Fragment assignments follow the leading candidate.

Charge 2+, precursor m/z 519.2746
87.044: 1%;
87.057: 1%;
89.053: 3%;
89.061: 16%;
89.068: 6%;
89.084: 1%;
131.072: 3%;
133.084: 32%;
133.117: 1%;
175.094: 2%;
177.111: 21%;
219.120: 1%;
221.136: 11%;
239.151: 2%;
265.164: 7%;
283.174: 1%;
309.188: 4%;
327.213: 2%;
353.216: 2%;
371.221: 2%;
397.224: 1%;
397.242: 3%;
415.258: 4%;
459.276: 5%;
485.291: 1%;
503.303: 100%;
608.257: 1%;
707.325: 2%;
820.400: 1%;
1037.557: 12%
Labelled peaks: {"b6": 608.257, "b7 +V": 707.325, "b8 +L": 820.400, "a2": 87.057}
Match: GGNH(cam)QGVLAK [0.25] or (cam)-GGNHQGVLAK [0.10] or another sequence or form [0.65]
Same sequence; the site is what is uncertain.
Measured neutral mass: 1036.535 Da

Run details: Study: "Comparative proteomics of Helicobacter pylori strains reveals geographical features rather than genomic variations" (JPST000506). Experimental condition: organism: Helicobacter pylori. Protease for the digest: trypsin.